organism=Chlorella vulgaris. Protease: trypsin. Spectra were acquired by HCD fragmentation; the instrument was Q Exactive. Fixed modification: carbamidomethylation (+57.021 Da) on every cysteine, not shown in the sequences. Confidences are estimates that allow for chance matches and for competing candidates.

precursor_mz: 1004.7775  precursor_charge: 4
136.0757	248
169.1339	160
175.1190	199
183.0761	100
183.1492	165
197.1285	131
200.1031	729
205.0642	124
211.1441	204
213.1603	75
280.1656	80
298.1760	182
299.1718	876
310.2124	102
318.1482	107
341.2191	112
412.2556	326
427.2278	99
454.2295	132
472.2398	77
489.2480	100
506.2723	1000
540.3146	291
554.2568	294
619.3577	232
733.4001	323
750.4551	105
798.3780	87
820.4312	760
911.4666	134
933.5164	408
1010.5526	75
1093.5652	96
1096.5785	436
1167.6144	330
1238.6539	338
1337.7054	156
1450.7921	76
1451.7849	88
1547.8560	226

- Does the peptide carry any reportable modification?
  Yes, the peptide bears oxidation on M15.

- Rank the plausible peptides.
  * AQVIQPINNDPFIGM(+15.99)LETPVTSSPLVAAYLSNLPAYR [near certain]

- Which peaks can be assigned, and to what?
  136.0757 → imm Y
169.1339 → internal PV-CO
175.1190 → y1
183.0761 → b2-NH3
183.1492 → internal PI-CO
197.1285 → internal PV
200.1031 → b2
205.0642 → internal GM(+15.99)
211.1441 → internal PI
213.1603 → internal VI
280.1656 → internal TPV-H2O
298.1760 → internal TPV
299.1718 → b3
310.2124 → internal PLV
318.1482 → internal IGM(+15.99)
341.2191 → internal QVI
412.2556 → b4
472.2398 → internal PVTSS
489.2480 → y4-NH3
506.2723 → y4
540.3146 → b5
554.2568 → internal PINND
619.3577 → y5
733.4001 → y6
750.4551 → b7
820.4312 → y7
933.5164 → y8
1093.5652 → b10
1096.5785 → y9
1167.6144 → y10
1238.6539 → y11
1547.8560 → y14

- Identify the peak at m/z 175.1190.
  At m/z 175.1190: y1, corresponding to the last residue (R), charge 1+.

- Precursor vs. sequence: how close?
  Taking 1004.7764 as the calculated m/z, the error equals +1.1 ppm.